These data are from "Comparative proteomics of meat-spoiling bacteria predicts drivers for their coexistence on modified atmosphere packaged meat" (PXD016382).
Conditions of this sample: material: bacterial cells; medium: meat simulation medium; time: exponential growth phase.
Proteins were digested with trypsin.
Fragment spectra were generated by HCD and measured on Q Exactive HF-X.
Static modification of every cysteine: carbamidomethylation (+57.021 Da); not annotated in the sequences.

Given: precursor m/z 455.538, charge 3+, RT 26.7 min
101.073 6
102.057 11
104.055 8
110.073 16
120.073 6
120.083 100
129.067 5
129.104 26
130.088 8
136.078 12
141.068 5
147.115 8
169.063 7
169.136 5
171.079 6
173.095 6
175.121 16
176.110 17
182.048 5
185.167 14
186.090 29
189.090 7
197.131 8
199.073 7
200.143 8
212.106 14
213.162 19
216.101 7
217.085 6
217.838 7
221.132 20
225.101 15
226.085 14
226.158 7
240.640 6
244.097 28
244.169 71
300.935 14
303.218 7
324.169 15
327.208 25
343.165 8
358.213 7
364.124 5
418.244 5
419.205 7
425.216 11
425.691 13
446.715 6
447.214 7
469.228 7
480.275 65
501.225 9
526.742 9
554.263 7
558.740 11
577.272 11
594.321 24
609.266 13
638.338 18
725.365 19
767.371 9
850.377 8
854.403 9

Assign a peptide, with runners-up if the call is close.
FTDM(+15.99)SEGYDRK
Certainty: almost certain

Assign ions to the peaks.
102.057 -> Imm-E; 104.055 -> Imm-M; 120.083 -> Imm-F; 129.104 -> y1-H2O; 130.088 -> y1-NH3; 136.078 -> Imm-Y; 147.115 -> y1; 221.132 -> a2; 303.218 -> y2; 364.124 -> TDM(+15.99) internal; 418.244 -> y3; 469.228 -> y8-CH4SO++; 501.225 -> y8++; 526.742 -> y9-CH4SO++; 558.740 -> y9++; 609.266 -> y10++; 638.338 -> y5; 767.371 -> y6; 854.403 -> y7

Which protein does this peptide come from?
Purine nucleoside phosphorylase (CKN69_05980, A0A7Z8G4G9, Carnobacterium divergens), residues 155 to 165; number of other genes with the same peptide: 1.

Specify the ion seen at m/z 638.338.
That's y5 at m/z 638.338, in other words the last 5 residues (GYDRK), charge 1+.

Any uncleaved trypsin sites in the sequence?
Yes: after R10 (1 in all).